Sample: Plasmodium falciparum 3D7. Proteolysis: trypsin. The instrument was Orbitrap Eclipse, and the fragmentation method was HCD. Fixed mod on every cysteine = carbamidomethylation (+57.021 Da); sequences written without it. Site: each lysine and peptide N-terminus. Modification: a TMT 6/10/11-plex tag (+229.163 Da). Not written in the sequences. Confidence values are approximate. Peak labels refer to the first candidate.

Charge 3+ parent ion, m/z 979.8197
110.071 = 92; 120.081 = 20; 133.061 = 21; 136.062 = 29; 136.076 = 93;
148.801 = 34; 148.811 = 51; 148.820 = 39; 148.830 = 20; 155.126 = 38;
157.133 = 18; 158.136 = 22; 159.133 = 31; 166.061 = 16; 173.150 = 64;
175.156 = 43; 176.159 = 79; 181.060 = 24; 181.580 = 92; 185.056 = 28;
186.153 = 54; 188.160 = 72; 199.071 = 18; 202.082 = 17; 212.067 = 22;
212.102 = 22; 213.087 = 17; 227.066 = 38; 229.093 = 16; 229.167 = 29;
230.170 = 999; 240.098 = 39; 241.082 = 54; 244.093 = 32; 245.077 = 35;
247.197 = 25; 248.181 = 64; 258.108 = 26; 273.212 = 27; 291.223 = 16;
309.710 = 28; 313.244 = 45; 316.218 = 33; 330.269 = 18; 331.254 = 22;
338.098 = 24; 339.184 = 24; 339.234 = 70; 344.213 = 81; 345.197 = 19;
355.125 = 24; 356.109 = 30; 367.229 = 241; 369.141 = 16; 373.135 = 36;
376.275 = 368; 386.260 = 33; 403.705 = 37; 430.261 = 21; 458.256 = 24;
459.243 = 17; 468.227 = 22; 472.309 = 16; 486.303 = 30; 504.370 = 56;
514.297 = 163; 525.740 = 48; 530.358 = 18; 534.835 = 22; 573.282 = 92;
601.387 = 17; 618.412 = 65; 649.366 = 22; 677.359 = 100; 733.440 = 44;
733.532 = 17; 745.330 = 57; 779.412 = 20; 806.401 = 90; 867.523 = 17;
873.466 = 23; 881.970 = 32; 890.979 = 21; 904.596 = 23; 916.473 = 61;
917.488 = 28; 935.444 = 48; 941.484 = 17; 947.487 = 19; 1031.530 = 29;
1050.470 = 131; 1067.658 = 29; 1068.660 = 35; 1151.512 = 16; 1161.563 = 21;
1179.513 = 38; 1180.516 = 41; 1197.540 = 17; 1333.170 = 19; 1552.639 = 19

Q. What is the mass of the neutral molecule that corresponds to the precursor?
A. The m/z less the proton mass (1.00728), all multiplied by 3, is 2936.437 Da.

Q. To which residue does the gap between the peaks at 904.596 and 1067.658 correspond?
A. A gap of 163.062 fits tyrosine (Y), residue mass 163.063.

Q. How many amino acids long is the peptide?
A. Residue count: 17.

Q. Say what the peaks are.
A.
- 136.076: imm. Y
- 230.170: whole tag
- 316.218: a1
- 344.213: b1
- 376.275: y1
- 430.261: a2
- 458.256: b2
- 573.282: b3
- 649.366: y7^2
- 733.532: y2
- 745.330: b5
- 904.596: y4
- 1031.530: y11-NH3^2
- 1067.658: y5
- 1068.660: y5 iso1

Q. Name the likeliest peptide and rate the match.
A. NNDGDNKS[Phospho]QEDDYGNKK
Match confidence: 90%
Next best: NNDGDNKSQEDDY[Phospho]GNKK - 5%
These differ only in where the modification sits.

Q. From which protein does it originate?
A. Protein PFC0760c (PFC0760c, O77384), residues 1078 to 1094.

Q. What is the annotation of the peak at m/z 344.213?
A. m/z 344.213 is labelled b1, which refers to the first residue (N), charge 1+.

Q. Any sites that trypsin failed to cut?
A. Cleavage did not occur after K7 and K16; the total is 2.